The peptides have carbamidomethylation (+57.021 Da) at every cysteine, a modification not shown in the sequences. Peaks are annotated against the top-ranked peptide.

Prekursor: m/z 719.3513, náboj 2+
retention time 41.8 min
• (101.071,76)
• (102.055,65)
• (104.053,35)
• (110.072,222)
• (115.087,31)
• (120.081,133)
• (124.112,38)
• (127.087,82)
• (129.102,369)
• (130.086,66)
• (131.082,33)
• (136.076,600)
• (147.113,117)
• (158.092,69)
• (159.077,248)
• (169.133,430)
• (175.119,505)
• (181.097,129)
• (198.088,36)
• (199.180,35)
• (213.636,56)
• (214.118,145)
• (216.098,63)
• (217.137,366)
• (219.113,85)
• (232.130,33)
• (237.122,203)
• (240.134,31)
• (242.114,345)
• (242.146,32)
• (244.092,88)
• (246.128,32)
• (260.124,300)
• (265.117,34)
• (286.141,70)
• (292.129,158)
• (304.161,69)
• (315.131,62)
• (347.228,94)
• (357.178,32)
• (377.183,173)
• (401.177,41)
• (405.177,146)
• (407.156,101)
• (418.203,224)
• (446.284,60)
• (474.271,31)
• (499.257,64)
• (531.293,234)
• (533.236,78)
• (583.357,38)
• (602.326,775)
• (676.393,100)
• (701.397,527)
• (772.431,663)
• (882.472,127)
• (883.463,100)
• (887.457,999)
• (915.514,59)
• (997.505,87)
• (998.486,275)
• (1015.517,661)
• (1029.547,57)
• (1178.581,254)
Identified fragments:
175.119  y1
304.161  y2
418.203  y3
531.293  y4
602.326  y5
701.397  y6
772.431  y7
887.457  y8
1015.517  y9
1178.581  y10
159.077  b2
260.124  b3
158.092  y1-NH3
401.177  y3-NH3
997.505  y9-H2O
998.486  y9-NH3
499.257  y9-H2O^2
242.114  b3-H2O
405.177  b4-H2O
533.236  b5-H2O
131.082  a2
232.130  a3
216.098  QD-CO internal
237.122  TY-CO internal
244.092  QD internal
265.117  TY internal
286.141  DAV internal
292.129  YQ internal
315.131  QDA internal
357.178  LNE internal
407.156  YQD internal
101.071  immonium Q
102.055  immonium E
136.076  immonium Y
Proposed sequence: TGTYQDAVALNER, probability 0.99
PTMs: none
Chemical formula: C60H96N18O23
Organism: Dreissena polymorpha
Observed mass: 1436.688 Da
Stretches of unproven order: T1-G2

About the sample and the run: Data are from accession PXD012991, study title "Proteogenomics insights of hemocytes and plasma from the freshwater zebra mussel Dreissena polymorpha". Source organism: Dreissena polymorpha. Enzymatic digestion was performed using trypsin. Instrument | Q Exactive.